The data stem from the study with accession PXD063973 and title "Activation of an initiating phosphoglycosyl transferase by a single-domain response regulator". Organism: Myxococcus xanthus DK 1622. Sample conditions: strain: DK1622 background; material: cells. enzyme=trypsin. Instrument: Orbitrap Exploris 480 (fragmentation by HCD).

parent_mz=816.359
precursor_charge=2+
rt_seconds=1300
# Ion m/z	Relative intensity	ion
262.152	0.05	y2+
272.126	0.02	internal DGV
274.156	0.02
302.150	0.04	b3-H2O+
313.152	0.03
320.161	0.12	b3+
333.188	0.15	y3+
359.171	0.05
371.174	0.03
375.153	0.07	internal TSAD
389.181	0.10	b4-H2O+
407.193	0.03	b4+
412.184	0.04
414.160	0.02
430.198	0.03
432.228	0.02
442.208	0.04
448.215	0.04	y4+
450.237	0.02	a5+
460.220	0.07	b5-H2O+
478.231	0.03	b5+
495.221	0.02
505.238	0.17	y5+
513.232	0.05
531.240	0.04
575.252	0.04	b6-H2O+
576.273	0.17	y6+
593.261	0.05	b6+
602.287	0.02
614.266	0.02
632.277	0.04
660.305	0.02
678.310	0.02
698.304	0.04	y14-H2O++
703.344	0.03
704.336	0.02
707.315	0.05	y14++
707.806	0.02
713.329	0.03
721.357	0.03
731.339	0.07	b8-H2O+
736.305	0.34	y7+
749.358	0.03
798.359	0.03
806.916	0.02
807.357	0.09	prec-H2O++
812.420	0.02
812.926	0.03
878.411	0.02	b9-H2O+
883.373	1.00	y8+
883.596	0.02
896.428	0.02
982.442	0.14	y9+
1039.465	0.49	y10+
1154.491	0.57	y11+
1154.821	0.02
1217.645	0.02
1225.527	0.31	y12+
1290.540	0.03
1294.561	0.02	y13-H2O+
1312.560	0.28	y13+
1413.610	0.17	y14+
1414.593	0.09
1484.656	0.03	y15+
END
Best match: FATSADGVFC(+57.02)AGDASR (prob. 0.99)
PTMs: carbamidomethylation on C10; Calculated monoisotopic mass: 1630.7046 Da; Cleavages seen: 14 of 15